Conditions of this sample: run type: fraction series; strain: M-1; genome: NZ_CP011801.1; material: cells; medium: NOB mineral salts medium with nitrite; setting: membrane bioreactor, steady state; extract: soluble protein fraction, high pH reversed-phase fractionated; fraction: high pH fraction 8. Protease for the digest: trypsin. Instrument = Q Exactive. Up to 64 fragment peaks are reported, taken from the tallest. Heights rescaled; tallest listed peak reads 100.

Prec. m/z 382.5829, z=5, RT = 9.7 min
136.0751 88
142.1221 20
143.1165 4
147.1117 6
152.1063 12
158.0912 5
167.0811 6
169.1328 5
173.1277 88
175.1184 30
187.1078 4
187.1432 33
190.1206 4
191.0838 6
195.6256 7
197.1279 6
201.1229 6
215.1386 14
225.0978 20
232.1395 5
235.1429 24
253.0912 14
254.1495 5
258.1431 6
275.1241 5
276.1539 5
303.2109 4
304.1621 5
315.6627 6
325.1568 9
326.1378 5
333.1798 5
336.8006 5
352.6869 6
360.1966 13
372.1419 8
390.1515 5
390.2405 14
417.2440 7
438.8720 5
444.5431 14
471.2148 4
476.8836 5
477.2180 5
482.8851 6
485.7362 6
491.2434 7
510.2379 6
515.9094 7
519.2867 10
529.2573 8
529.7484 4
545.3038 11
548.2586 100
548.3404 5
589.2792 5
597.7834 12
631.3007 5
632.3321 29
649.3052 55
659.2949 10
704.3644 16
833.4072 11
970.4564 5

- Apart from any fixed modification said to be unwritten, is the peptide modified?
  None.

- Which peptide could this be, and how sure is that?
  SIYVDHHSHEGQESKR (confidence 99%)

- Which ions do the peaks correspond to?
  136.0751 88 imm Y
142.1221 20 none
143.1165 4 none
147.1117 6 none
152.1063 12 none
158.0912 5 y1-NH3
167.0811 6 none
169.1328 5 none
173.1277 88 a2
175.1184 30 y1
187.1078 4 none
187.1432 33 none
190.1206 4 none
191.0838 6 none
195.6256 7 y3++
197.1279 6 none
201.1229 6 b2
215.1386 14 none
225.0978 20 HS internal
232.1395 5 none
235.1429 24 none
253.0912 14 DH internal
254.1495 5 none
258.1431 6 none
275.1241 5 HH internal
276.1539 5 none
303.2109 4 y2
304.1621 5 none
315.6627 6 y5-NH3++
325.1568 9 none
326.1378 5 none
333.1798 5 none
336.8006 5 none
352.6869 6 y6++
360.1966 13 none
372.1419 8 none
390.1515 5 DHH internal
390.2405 14 y3
417.2440 7 none
438.8720 5 none
444.5431 14 y11+++
471.2148 4 none
476.8836 5 none
477.2180 5 y8-NH3++
482.8851 6 y12+++
485.7362 6 y8++
491.2434 7 none
510.2379 6 none
515.9094 7 y13+++
519.2867 10 y4
529.2573 8 y9++
529.7484 4 none
545.3038 11 none
548.2586 100 none
548.3404 5 none
589.2792 5 none
597.7834 12 y10++
631.3007 5 none
632.3321 29 none
649.3052 55 none
659.2949 10 none
704.3644 16 y6
833.4072 11 y7
970.4564 5 y8

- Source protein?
  Chlorite dismutase (cld2, A0A0K2GDB5), residues 112 to 127.

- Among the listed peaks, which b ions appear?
  b2.